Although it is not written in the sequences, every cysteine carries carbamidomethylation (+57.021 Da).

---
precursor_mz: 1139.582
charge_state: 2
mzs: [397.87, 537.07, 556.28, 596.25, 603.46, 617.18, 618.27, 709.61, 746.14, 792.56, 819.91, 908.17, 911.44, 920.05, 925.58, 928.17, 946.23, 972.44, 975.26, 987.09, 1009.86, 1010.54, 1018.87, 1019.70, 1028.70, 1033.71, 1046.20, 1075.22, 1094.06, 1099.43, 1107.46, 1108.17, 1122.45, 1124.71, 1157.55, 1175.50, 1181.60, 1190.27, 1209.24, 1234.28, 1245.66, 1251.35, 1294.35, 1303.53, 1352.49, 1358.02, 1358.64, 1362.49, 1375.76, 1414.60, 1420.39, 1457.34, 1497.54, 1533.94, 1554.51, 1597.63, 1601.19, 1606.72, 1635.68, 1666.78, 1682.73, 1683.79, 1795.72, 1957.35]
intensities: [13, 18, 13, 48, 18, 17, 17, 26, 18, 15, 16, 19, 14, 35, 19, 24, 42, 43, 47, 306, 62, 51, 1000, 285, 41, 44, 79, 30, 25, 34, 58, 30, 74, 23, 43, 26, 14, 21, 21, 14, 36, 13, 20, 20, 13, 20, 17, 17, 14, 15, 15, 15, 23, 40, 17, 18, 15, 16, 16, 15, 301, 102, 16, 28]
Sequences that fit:
1. LQPGSLPQVLAQATEM[Oxidation]LYM[Oxidation]R, 99%
Chemical formula: C99H164N26O31S2 | Theoretical neutral mass: 2277.1497 Da | Cleavages seen: 6 of 19 | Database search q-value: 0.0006 | Measured neutral mass: 2277.149 Da | Order not shown by the fragments: L1-Q2, P3-L6, P7-L10, A11-Q12, T14-E15, M16-R20
Ions assigned:
975.26 → y7+
1046.20 → y8+
1245.66 → y10+
1682.73 → y14+
1018.87 → y18++
596.25 → b6+
1033.71 → b10+
1533.94 → b15+
1157.55 → y9-NH3+
1683.79 → y14+ iso1

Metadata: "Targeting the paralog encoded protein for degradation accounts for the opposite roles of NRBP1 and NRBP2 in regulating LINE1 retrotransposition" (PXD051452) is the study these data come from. Sample origin: Homo sapiens. Recorded for this sample: strain: MCF-7; material: cells; extract: immunoprecipitate, in-gel trypsin digest. Digestion: trypsin. MS2 resolution: low (0.5 m/z tolerance).